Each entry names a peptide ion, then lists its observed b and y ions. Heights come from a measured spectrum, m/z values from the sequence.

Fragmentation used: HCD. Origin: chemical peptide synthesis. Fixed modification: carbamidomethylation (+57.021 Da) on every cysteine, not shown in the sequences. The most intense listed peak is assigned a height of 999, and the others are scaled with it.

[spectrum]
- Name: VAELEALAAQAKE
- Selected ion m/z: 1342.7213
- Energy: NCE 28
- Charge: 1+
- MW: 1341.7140
Peak m/z	Intensity	Ion
171.113	34	b2
276.155	115	y2
300.155	121	b3
347.193	117	y3
413.239	157	b4
475.251	359	y4
542.282	236	b5
546.288	797	y5
613.319	936	b6
617.325	825	y6
726.403	769	b7
730.409	386	y7
797.440	999	b8
801.446	414	y8
868.477	825	b9
930.489	131	y9
996.536	353	b10
1043.573	185	y10
1067.573	562	b11
1172.616	84	y11
1195.668	88	b12
1243.653	38	y12

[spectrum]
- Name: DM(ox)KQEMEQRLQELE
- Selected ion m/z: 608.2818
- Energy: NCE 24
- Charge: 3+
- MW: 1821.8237
Peak m/z	Intensity	Ion
148.060	602	y1
261.145	164	y2
454.678	19	b7(2+)
596.758	43	b9(2+)
652.811	33	y10(2+)
653.300	69	b10(2+)
716.840	55	y11(2+)
717.329	228	b11(2+)
780.888	40	y12(2+)
781.851	999	b12(2+)
838.393	374	b13(2+)

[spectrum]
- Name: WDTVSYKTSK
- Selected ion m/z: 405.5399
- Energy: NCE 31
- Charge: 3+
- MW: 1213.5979
Peak m/z	Intensity	Ion
147.113	318	y1
234.145	225	y2
313.679	41	y5(2+)
335.193	529	y3
357.195	131	y6(2+)
406.729	167	y7(2+)
463.287	285	y4
514.767	175	y9(2+)
626.351	282	y5
713.383	999	y6
812.451	261	y7

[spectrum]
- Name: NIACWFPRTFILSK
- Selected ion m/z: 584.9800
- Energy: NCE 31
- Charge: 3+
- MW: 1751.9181
Peak m/z	Intensity	Ion
147.113	120	y1
228.134	186	b2
234.145	198	y2
299.171	35	b3
347.229	91	y3
460.313	19	y4
481.295	72	y8(2+)
554.829	73	y9(2+)
647.869	117	y10(2+)
727.884	246	y11(2+)
763.403	999	y12(2+)
819.945	36	y13(2+)
864.530	10	y7
961.583	102	y8
1294.731	61	y10

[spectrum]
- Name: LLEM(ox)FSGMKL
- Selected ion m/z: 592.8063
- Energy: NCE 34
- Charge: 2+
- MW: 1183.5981
Peak m/z	Intensity	Ion
132.102	96	y1
227.175	715	b2
260.197	627	y2
356.218	172	b3
391.237	98	y3
415.201	52	y7(2+)
448.259	319	y4
479.722	26	y8(2+)
503.253	65	b4
527.259	16	b9(2+)
535.291	514	y5
650.322	16	b5
682.359	577	y6
794.375	51	b7
829.395	473	y7
925.416	29	b8
958.437	999	y8
1053.511	33	b9
1071.521	310	y9

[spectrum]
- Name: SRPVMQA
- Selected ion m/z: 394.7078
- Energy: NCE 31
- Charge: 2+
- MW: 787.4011
Peak m/z	Intensity	Ion
218.114	48	y2
220.634	7	b4(2+)
244.140	190	b2
286.155	33	b5(2+)
341.193	14	b3
349.154	11	y3
350.184	12	b6(2+)
440.262	999	b4
571.302	672	b5
699.361	79	b6

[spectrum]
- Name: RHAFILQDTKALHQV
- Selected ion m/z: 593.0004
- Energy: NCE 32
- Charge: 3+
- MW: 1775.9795
Peak m/z	Intensity	Ion
118.086	41	y1
246.145	182	y2
256.640	177	b4(2+)
294.167	55	b2
313.182	239	b5(2+)
348.214	59	y6(2+)
365.204	139	b3
369.724	95	b6(2+)
383.204	254	y3
398.737	115	y7(2+)
433.753	128	b7(2+)
491.267	145	b8(2+)
496.288	84	y4
512.273	616	b4
520.280	40	y9(2+)
541.791	38	b9(2+)
567.325	192	y5
576.822	46	y10(2+)
605.838	74	b10(2+)
625.357	999	b5
633.364	30	y11(2+)
641.357	143	b11(2+)
695.420	121	y6
697.899	142	b12(2+)
738.441	442	b6
766.428	905	b13(2+)
796.468	107	y7
866.500	91	b7
911.495	218	y8
981.526	346	b8
1039.553	106	y9
1082.574	58	b9

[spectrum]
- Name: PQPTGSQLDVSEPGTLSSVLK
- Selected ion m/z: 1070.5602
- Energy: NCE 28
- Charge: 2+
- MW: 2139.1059
Peak m/z	Intensity	Ion
147.113	13	y1
226.119	219	b2
260.197	41	y2
424.219	21	b4
533.329	45	y5
568.273	21	b6
696.331	15	b7
809.415	45	b8
901.535	302	y9
924.442	65	b9
958.005	999	y19(2+)
1022.034	15	y20(2+)
1023.511	62	b10
1030.578	58	y10
1117.610	170	y11
1216.678	92	y12
1239.585	117	b12
1331.705	72	y13
1444.789	48	y14
1494.707	17	b15
1915.002	38	y19

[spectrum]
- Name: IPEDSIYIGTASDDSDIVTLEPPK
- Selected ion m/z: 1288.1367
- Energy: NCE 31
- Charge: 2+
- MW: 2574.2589
Peak m/z	Intensity	Ion
147.113	29	y1
211.144	33	b2
244.166	138	y2
340.187	44	b3
341.218	999	y3
455.214	98	b4
470.261	107	y4
542.246	289	b5
583.345	43	y5
655.330	168	b6
684.393	135	y6
783.461	55	y7
818.393	347	b7
879.444	7	y17(2+)
896.545	52	y8
931.477	155	b8
960.975	4	y18(2+)
988.499	33	b9
1011.572	7	y9
1089.546	17	b10
1098.604	47	y10
1160.583	18	b11
1213.631	39	y11
1231.595	23	y23(2+)
1247.615	9	b12
1328.658	39	y12
1362.642	8	b13
1415.690	112	y13
1477.669	9	b14
1486.727	86	y14
1587.775	59	y15
1644.796	324	y16
1679.728	26	b16
1757.880	95	y17
1792.812	9	b17
1891.881	9	b18
1920.944	86	y18

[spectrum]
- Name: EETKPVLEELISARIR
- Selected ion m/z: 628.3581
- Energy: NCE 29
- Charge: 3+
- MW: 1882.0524
Peak m/z	Intensity	Ion
175.119	27	y1
259.092	43	b2
288.203	8	y2
360.140	18	b3
414.774	27	y7(2+)
479.296	25	y8(2+)
488.235	5	b4
543.817	16	y9(2+)
600.359	28	y10(2+)
602.373	19	y5
649.893	31	y11(2+)
698.420	999	y12(2+)
715.457	8	y6
762.467	73	y13(2+)
797.440	9	b7
798.436	11	b14(2+)
812.991	175	y14(2+)
854.978	11	b15(2+)
1055.526	12	b9

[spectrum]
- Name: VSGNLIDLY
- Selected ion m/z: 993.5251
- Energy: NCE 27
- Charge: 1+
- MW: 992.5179
Peak m/z	Intensity	Ion
182.081	13	y1
187.108	43	b2
244.129	13	b3
295.165	72	y2
358.172	305	b4
410.192	28	y3
471.256	999	b5
523.276	65	y4
584.340	661	b6
699.367	853	b7
750.403	19	y6
807.425	16	y7
812.451	350	b8
894.457	13	y8

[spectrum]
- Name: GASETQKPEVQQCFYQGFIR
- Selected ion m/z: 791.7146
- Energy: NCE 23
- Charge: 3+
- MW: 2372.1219
Peak m/z	Intensity	Ion
129.066	134	b2
175.119	249	y1
216.098	170	b3
288.203	171	y2
345.140	111	b4
392.211	36	y6(2+)
435.271	67	y3
446.188	199	b5
465.745	62	y7(2+)
492.293	625	y4
514.256	98	b10(2+)
545.761	236	y8(2+)
574.247	206	b6
578.286	210	b11(2+)
609.790	306	y9(2+)
620.352	473	y5
642.315	270	b12(2+)
673.819	202	y10(2+)
702.342	209	b7
722.330	287	b13(2+)
723.353	153	y11(2+)
783.415	999	y6
795.865	87	b14(2+)
836.401	344	y13(2+)
877.396	48	b15(2+)
900.448	353	y14(2+)
928.437	166	b9
930.483	733	y7
941.425	56	b16(2+)
964.478	170	y15(2+)
969.936	38	b17(2+)
1015.002	442	y16(2+)
1027.505	390	b10
1079.523	120	y17(2+)
1090.514	595	y8
1123.039	96	y18(2+)
1155.564	239	b11
1218.572	413	y9
1283.623	101	b12
1346.631	77	y10

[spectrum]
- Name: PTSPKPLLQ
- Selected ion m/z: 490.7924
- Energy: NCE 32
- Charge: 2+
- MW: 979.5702
Peak m/z	Intensity	Ion
147.076	727	y1
199.108	999	b2
260.160	203	y2
286.140	234	b3
304.674	79	b6(2+)
361.216	275	b7(2+)
417.758	377	b8(2+)
470.297	818	y4
511.287	299	b5
598.392	194	y5
695.445	541	y6
721.424	275	b7
782.477	740	y7
834.508	398	b8
883.525	537	y8

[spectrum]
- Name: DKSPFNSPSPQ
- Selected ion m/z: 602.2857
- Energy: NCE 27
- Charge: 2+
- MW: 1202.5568
Peak m/z	Intensity	Ion
147.076	111	y1
244.129	999	y2
331.161	204	y3
428.214	179	y4
480.725	30	b9(2+)
515.246	197	y5
529.251	40	b10(2+)
575.282	61	b5
629.289	38	y6
689.325	154	b6
776.357	131	y7
873.410	160	y8
960.442	554	y9